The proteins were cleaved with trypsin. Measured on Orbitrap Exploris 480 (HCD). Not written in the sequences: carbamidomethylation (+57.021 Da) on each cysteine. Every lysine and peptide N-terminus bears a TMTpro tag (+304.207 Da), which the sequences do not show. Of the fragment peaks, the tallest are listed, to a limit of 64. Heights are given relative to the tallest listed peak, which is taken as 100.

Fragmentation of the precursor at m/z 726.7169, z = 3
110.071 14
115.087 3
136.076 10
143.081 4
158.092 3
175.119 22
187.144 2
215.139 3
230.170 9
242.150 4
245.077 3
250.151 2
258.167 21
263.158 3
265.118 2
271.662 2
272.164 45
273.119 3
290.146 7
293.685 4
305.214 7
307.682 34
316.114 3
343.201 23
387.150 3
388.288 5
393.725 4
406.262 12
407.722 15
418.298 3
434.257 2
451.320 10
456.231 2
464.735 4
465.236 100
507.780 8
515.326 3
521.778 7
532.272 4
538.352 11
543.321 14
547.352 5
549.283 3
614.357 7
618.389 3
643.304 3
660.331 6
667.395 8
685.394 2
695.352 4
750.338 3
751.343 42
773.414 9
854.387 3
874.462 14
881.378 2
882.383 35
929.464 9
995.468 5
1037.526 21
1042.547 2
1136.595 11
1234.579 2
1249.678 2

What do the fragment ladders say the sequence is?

With m/z 726.7169 and charge 3+, the precursor has a neutral mass of 2177.129 Da.

y ions read from the C-terminal end; the starting point is water plus a proton (19.018):
y1 175.119: +156.101 = R
y2 290.146: +115.027 = D
y4 532.272: +242.126 = tentatively E + L/I, order unknown
y5 660.331: +128.059 = Q
y6 773.414: +113.083 = L/I
y7 874.462: +101.048 = T
y8 1037.526: +163.064 = Y
y9 1136.595: +99.069 = V
y10 1249.678: +113.083 = L/I
Subtract the last y ion from the whole peptide (MH+): 928.46 = an unread stretch

b-ion series, N-terminus onward, starting at 1.007 (a proton):
b1 406.262: +405.255 = T with the terminal +304.21
b2 543.321: +137.059 = H
b3 614.357: +71.036 = A
b4 685.394: +71.037 = A
b6 929.464: +244.070 = tentatively D + E, or M(+15.99) + P, order unknown
b7 1042.547: +113.083 = L/I

What the steps support is THAA<gap 244.070>LVYTLQ<gap 242.126>DR; they leave the rest open. Any L could be I.

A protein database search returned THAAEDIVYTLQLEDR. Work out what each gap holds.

ED accounts for the 244.070 gap (calc. 244.070).
LE accounts for the 242.126 gap (calc. 242.127).
The whole peptide comes to 2177.129 Da, against 2177.129 measured.

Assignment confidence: confident, 99%
Peak assignments: 110.071 is immonium H, 115.087 is int AA-CO, 136.076 is immonium Y, 143.081 is int AA, 158.092 is y1-NH3+, 175.119 is y1+, 187.144 is int TL-CO, 215.139 is int TL, 242.150 is int LQ, 245.077 is int ED, 263.158 is b2-H2O++, 265.118 is int YT, 272.164 is b2++, 273.119 is y2-NH3+, 290.146 is y2+, 305.214 is cleaved tag, 307.682 is b3++, 316.114 is int AED, 343.201 is b4++, 387.150 is int AAED, 406.262 is b1+, 407.722 is b5++, 456.231 is b6-H2O++, 465.236 is b6++, 515.326 is a2+, 521.778 is b7++, 532.272 is y4+, 543.321 is b2+, 614.357 is b3+, 643.304 is y5-NH3+, 660.331 is y5+, 685.394 is b4+, 773.414 is y6+, 874.462 is y7+, 929.464 is b6+, 1037.526 is y8+, 1042.547 is b7+, 1136.595 is y9+, 1249.678 is y10+
Probably co-isolated: EDSDMLAAGGKIESNLESK [z=4] - 451.320 is y1+, 538.352 is y2+, 549.283 is b2+, 667.395 is y3+, 751.343 is b4+, 882.383 is b5+, 995.468 is b6+